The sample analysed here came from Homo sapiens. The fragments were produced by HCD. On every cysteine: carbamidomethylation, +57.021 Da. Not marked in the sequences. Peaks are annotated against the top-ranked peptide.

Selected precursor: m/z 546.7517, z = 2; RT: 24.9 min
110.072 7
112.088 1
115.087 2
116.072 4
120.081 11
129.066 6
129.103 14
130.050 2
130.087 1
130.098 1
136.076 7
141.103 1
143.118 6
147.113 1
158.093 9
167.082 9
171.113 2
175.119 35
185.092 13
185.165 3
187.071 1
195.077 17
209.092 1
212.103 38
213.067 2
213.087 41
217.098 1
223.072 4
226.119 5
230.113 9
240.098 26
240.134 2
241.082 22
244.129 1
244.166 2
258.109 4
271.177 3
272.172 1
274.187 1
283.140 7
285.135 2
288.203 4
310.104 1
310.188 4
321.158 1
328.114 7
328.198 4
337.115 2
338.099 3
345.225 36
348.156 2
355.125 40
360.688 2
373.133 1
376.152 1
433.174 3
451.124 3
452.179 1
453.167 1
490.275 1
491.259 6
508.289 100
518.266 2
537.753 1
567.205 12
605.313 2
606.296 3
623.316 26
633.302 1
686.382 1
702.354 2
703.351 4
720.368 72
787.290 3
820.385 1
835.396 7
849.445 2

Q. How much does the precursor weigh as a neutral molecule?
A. 1091.489 Da. Working: subtract the proton mass 1.00728 from the m/z, then multiply by 2.

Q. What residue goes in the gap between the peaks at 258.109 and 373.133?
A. The observed gap, 115.024, agrees with the residue mass of aspartate (D), 115.027.

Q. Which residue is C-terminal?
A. Arginine (R)

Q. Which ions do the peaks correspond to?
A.
175.119 y1
288.203 y2
345.225 y3
508.289 y4
623.316 y5
720.368 y6
360.688 y6^2+
835.396 y7
258.109 b2
373.133 b3
158.093 y1-NH3
271.177 y2-NH3
328.198 y3-NH3
490.275 y4-H2O
491.259 y4-NH3
702.354 y6-H2O
240.098 b2-H2O
241.082 b2-NH3
355.125 b3-H2O
452.179 b4-H2O
453.167 b4-NH3
567.205 b5-H2O
787.290 b7-H2O
230.113 a2
143.118 int(GI-CO)
171.113 int(GI)
185.092 int(DP-CO)
213.087 int(DP)
328.114 int(DPD)
376.152 int(PDY)
433.174 int(PDYG)
112.088 immonium R-NH3
136.076 immonium Y

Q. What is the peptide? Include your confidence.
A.
1. QEDPDYGIR [confident]

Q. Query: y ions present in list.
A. y1, y2, y3, y4, y5, y6 and y7.

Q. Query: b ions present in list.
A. b2 and b3.

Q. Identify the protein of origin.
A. Catalase (CAT, P04040), residues 255 to 263.

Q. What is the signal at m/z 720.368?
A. m/z 720.368: y6, the last 6 residues (PDYGIR), charge 1+.